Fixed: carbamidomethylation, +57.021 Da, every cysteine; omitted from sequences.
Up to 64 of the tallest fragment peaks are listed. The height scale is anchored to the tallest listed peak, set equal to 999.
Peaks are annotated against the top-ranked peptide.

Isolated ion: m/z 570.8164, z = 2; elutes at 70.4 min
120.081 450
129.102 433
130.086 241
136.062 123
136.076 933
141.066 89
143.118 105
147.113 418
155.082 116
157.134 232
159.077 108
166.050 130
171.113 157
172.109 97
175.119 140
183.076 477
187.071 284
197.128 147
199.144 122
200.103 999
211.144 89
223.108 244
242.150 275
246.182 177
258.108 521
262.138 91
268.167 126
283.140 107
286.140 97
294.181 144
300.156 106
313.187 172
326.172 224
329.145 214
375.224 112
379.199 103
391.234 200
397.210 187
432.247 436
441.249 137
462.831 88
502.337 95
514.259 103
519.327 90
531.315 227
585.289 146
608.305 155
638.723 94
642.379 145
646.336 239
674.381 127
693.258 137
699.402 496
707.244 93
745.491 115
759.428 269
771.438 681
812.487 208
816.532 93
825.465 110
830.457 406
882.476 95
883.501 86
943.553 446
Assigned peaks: b3 258.108 | y7 699.402 | y4 432.247 | y1-H2O 129.102 | y1 147.113 | b2 187.071 | internal AIG 242.150 | y1-NH3 130.086 | b4 329.145 | y8 812.487 | internal AAIG 313.187 | y6 642.379 | internal IGP 268.167 | y3 375.224 | a2 159.077 | internal GLD 286.140 | y2 262.138
Peptide candidates:
  ADAAIGPLGLDK	0.99
Molecular formula: C50H85N13O17
Backbone bonds with an ion: 9 of 11
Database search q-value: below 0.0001
Protein match: Transcriptional regulator, PadR-like family (Rmet_3673, Q1LH31)
Location: 109-120
Observed mass: 1139.618 Da
Order taken from the database: A1-D2, P7-L8

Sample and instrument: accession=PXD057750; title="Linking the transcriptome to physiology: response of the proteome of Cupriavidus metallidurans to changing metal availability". The material is from Cupriavidus metallidurans CH34. Conditions of this sample: medium: Tris-buffered mineral salt medium with sodium gluconate. Cleavage enzyme: trypsin. Spectra from Orbitrap Exploris 480, fragmentation method HCD.